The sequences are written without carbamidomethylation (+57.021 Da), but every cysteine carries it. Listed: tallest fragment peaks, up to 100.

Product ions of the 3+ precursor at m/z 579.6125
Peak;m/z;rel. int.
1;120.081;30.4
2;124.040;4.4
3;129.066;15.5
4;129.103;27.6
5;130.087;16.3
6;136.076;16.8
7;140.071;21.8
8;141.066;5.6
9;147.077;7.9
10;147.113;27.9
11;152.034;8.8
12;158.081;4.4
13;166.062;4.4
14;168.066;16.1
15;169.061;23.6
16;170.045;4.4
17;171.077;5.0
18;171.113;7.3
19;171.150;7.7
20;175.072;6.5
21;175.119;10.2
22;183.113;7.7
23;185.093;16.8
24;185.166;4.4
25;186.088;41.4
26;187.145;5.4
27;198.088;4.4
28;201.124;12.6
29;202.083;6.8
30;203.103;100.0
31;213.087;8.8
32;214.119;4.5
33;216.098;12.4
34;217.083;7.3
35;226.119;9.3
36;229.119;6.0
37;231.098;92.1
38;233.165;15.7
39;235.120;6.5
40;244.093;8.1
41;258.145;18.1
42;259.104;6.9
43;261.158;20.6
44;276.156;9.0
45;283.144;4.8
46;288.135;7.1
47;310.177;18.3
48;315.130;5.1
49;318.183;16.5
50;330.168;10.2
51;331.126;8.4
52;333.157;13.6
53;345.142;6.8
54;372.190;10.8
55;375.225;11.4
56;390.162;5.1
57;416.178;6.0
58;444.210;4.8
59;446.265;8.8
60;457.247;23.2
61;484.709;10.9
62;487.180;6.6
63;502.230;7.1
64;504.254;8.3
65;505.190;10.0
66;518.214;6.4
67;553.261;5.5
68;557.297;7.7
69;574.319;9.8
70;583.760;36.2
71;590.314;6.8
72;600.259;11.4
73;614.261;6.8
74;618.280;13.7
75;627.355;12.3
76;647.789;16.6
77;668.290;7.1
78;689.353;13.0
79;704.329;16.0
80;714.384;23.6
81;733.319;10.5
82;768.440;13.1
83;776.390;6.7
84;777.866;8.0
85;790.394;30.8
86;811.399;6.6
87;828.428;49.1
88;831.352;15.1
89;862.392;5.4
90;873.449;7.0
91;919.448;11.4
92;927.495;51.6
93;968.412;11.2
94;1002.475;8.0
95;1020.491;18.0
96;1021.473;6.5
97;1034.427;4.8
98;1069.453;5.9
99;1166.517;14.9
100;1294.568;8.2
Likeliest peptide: SSNTDLVTETDQAVEK
Assignment confidence: firm, 99%
PTMs: none; Calculated mass: 1735.8112 Da; Precursor mass error: +2.6 ppm; Intensity explained: 21%; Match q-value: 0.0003; Neutral mass: 1735.816 Da; Order taken from the database: N3-T4
Peaks accounted for: 129.103 is y1-H2O; 130.087 is y1-NH3; 147.077 is a2; 147.113 is y1; 175.072 is b2; 258.145 is y2-H2O; 276.156 is y2; 375.225 is y3; 390.162 is b4; 446.265 is y4; 487.180 is b5-H2O; 502.230 is y9-NH3 2+; 505.190 is b5; 557.297 is y5-NH3; 574.319 is y5; 600.259 is b6-H2O; 618.280 is b6; 689.353 is y6; 790.394 is y7; 919.448 is y8; 1002.475 is y9-H2O; 1020.491 is y9
Apparently also in the isolation window: TEVNSGLFYK [z=2] - 231.098 is b2; 310.177 is y2; 330.168 is b3; 444.210 is b4; 457.247 is y3; 627.355 is y5; 714.384 is y6; 828.428 is y7; 927.495 is y8

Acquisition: Proteins were proteolysed with trypsin. Ion dissociation was performed by HCD.